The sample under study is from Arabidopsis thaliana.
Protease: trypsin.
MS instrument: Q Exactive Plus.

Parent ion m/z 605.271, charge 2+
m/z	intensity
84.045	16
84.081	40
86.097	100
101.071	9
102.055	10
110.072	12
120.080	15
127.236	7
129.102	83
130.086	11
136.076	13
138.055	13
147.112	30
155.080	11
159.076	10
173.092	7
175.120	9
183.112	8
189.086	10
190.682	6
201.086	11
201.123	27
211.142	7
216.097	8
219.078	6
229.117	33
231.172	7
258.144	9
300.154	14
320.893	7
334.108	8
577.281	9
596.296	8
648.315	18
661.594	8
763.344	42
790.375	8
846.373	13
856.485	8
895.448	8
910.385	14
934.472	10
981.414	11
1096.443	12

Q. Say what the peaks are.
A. 147.112 -> y1+; 577.281 -> y5+; 648.315 -> y6+; 763.344 -> y7+; 910.385 -> y8+; 981.414 -> y9+; 1096.443 -> y10+; 229.117 -> b2+; 300.154 -> b3+; 129.102 -> y1-H2O+; 130.086 -> y1-NH3+; 258.144 -> y2-H2O+; 201.123 -> a2+; 155.080 -> int(TA-H2O); 173.092 -> int(TA); 201.086 -> int(AE); 219.078 -> int(AM(ox)); 334.108 -> int(DAM(ox)); 84.045 -> E-H2O immonium; 84.081 -> K-NH3 immonium; 86.097 -> L/I immonium; 102.055 -> E immonium

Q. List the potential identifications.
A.
1) LDAM(ox)DAETAEK	0.99

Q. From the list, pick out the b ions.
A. b2 and b3.

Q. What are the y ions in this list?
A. y1, y5, y6, y7, y8, y9 and y10.

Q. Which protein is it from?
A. ABC transporter F family member 1 (ABCF1, Q9FJH6), residues 180 to 190.

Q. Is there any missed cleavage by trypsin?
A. No, none.